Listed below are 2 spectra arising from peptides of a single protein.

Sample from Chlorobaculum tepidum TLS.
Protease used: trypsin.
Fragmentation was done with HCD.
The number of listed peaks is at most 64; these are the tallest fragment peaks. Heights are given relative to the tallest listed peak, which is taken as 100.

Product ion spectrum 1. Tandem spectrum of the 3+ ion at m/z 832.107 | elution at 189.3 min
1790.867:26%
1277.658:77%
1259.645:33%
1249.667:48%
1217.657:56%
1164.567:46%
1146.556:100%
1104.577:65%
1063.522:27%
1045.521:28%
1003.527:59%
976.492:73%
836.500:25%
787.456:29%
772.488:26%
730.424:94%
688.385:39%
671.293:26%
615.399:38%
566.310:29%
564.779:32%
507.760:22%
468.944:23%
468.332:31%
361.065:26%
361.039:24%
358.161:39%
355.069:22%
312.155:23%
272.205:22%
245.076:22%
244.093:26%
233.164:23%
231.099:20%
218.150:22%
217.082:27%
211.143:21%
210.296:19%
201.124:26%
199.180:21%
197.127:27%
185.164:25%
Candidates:
* RLVVFDMDSTLITSEVIDELAK, 99%
Assignments: 218.15 (y(2)) | 688.39 (y(6)) | 787.46 (y(7)) | 1003.53 (y(9)) | 1104.58 (y(10)) | 1217.66 (y(11)) | 468.33 (b(4)) | 615.40 (b(5)) | 730.42 (b(6)) | 976.49 (b(8)) | 1063.52 (b(9)) | 1164.57 (b(10)) | 1277.66 (b(11)) | 201.12 (y(2)-NH3) | 1045.52 (b(9)-H2O) | 1146.56 (b(10)-H2O) | 1259.65 (b(11)-H2O) | 1249.67 (a(11)) | 217.08 (internal SE) | 245.08 (internal DE) | 358.16 (internal IDE)

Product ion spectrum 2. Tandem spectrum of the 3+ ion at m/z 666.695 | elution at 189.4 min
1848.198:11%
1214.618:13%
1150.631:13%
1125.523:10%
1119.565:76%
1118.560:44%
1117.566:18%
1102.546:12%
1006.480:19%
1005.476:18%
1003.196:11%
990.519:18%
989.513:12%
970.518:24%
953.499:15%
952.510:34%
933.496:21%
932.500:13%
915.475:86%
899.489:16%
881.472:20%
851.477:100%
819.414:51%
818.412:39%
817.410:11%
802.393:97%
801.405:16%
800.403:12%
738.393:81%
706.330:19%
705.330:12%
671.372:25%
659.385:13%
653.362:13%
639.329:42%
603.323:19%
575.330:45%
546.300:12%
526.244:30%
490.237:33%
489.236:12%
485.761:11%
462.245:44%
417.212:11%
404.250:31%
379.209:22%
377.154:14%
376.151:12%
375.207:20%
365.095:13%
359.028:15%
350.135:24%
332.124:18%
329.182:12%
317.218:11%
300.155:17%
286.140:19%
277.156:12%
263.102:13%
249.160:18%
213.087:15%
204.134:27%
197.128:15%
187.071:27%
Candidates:
* QAISTLGLDAILYLM[Oxidation]GFR, 99%
Assignments: 379.21 (y(3)) | 526.24 (y(4)) | 639.33 (y(5)) | 802.39 (y(6)) | 915.48 (y(7)) | 1214.62 (y(10)) | 671.37 (b(7)) | 899.49 (b(9)) | 970.52 (b(10)) | 462.25 (y(4)-CH4SO) | 575.33 (y(5)-CH4SO) | 738.39 (y(6)-CH4SO) | 851.48 (y(7)-CH4SO) | 1150.63 (y(10)-CH4SO) | 653.36 (b(7)-H2O) | 881.47 (b(9)-H2O) | 952.51 (b(10)-H2O) | 953.50 (b(10)-NH3) | 286.14 (internal GLD) | 300.16 (internal LDA)

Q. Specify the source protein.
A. Phosphoserine phosphatase (serB, Q8KFZ7).

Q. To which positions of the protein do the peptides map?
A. RLVVFDMDSTLITSEVIDELAK (193-214), QAISTLGLDAILYLMGFR (383-400).

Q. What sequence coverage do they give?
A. Coverage = 40/407 residues = 10%.